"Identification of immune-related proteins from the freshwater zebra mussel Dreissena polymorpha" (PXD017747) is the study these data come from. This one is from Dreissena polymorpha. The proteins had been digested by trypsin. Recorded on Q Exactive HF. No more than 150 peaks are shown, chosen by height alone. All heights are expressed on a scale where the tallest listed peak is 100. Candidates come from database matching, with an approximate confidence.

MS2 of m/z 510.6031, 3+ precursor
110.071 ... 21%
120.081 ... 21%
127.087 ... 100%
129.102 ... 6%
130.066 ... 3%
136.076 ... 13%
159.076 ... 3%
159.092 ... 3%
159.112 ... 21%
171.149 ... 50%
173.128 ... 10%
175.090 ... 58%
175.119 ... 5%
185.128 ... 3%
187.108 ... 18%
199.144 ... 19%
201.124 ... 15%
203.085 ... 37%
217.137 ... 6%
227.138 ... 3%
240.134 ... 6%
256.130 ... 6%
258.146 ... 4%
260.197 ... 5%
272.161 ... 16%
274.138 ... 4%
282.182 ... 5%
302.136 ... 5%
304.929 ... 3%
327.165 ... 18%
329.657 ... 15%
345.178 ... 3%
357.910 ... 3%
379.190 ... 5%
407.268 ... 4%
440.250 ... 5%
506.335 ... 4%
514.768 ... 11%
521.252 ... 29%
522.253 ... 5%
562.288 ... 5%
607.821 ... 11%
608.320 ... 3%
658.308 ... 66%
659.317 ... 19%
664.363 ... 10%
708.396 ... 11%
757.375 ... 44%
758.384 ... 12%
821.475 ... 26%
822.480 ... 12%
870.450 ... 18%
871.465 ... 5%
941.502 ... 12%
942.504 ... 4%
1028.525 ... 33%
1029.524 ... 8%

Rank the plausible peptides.
1) AMLSVSALVHSVC(cam)R - 99%

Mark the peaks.
110.07 is immonium H | 159.08 is int. SA | 159.11 is int. SV-CO | 173.13 is int. LS-CO | 175.09 is a2 | 175.12 is y1 | 185.13 is int. AL | 187.11 is int. SV | 201.12 is int. LS | 203.09 is b2 | 240.13 is int. VSA-H2O | 256.13 is int. SVS-H2O | 258.15 is int. VSA | 272.16 is int. SAL | 274.14 is int. SVS | 329.66 is y5^2+ | 345.18 is int. SVSA | 379.19 is y6^2+ | 514.77 is y9^2+ | 521.25 is y4 | 522.25 is y4 isotope | 607.82 is y11^2+ | 608.32 is y11^2+ isotope | 658.31 is y5 | 659.32 is y5 isotope | 664.36 is y12^2+ | 757.38 is y6 | 758.38 is y6 isotope | 870.45 is y7 | 941.50 is y8 | 942.50 is y8 isotope | 1028.53 is y9 | 1029.52 is y9 isotope

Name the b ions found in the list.
b2.